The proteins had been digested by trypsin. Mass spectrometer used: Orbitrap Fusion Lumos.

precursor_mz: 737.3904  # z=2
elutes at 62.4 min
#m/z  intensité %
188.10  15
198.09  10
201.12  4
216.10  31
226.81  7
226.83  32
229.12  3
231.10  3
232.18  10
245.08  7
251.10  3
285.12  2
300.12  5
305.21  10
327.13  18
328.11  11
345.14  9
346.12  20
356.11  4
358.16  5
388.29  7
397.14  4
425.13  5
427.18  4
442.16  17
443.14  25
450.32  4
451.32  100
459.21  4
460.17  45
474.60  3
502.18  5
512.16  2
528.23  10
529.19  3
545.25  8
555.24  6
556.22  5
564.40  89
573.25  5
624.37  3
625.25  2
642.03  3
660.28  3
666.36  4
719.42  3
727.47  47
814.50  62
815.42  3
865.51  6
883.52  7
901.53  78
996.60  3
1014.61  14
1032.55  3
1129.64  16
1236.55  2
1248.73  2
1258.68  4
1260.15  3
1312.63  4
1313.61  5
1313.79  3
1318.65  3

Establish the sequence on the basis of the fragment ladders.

Neutral precursor mass: 1472.766 Da, from m/z 737.3904 at charge 2+.

y series, read from the C-terminus, starting from water plus a proton (19.018):
y1 451.32: +432.30 = K(+304.21)
y2 564.40: +113.08 = L/I
y3 727.47: +163.07 = Y
y4 814.50: +87.03 = S
y5 901.53: +87.03 = S
y6 1014.61: +113.08 = L/I
y7 1129.64: +115.03 = D
y8 1258.68: +129.04 = E
The last y ion falls 215.09 short of MH+, which corresponds to possibly N + T, or Q + S (order not shown)

b ions: N-terminus first, starting mass one proton (1.007):
b2 216.10: +215.09 = possibly N + T, or Q + S (order not shown)
b3 345.14: +129.04 = E
b4 460.17: +115.03 = D
b5 573.25: +113.08 = L/I
b6 660.28: +87.03 = S

Putting the steps together: <215.09>EDLSSYLK[TMTpro]. This is not a full sequence. Leu and Ile weigh the same, so both are written L.

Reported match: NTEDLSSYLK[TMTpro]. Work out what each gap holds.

Gap 215.09 -> NT (215.091)
Calculated mass 1472.768 Da; observed 1472.766 Da.

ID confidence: very strong, 99%
Ions assigned:
a2: 188.10
b2-H2O: 198.09
internal-LS: 201.12
b2: 216.10
internal-DL: 229.12
internal-TE: 231.10
internal-ED: 245.08
internal-SY: 251.10
whole tag: 305.21
b3-H2O: 327.13
b3-NH3: 328.11
b3: 345.14
internal-TED: 346.12
internal-EDL: 358.16
b4-H2O: 442.16
b4-NH3: 443.14
y1: 451.32
internal-TEDL: 459.21
b4: 460.17
a5: 545.25
b5-H2O: 555.24
b5-NH3: 556.22
y2: 564.40
b5: 573.25
b6: 660.28
y3: 727.47
y4: 814.50
y5-H2O: 883.52
y5: 901.53
y6-H2O: 996.60
y6: 1014.61
y7: 1129.64
y8: 1258.68